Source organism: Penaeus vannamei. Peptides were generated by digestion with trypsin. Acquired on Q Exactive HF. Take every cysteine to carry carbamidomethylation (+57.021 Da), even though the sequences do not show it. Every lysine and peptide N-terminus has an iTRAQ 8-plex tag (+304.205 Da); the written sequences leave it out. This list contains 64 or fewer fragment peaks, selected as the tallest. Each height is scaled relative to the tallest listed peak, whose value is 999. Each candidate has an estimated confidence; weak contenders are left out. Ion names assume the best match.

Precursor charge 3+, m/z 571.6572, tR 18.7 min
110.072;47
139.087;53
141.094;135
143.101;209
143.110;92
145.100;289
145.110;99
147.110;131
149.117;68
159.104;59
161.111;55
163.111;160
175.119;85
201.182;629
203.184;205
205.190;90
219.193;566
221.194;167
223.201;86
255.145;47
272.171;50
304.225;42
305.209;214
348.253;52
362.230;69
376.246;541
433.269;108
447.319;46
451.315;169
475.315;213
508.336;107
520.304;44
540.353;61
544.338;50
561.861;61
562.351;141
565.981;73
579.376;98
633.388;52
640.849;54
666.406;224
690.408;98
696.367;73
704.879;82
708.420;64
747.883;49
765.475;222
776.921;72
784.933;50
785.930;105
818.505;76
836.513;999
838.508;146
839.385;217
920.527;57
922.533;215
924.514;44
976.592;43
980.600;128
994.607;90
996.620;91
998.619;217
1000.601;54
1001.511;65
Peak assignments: y1 at 175.12; y2-NH3 at 255.15; y2 at 272.17; b1 at 433.27; precursor-NH3+++ at 565.98; y8++ at 640.85
Proposed sequence: QMNTTEKPR
Confidence: very likely
Modifications: only the fixed ones
Elemental formula: C58[13C]14H125N21[15N]2O22S
Theoretical neutral mass: 1711.9501 Da
Precursor mass error: -0.2 ppm
Matched intensity: 5%
Backbone bonds with an ion: 3 of 8
Species: Penaeus vannamei
Observed mass: 1711.950 Da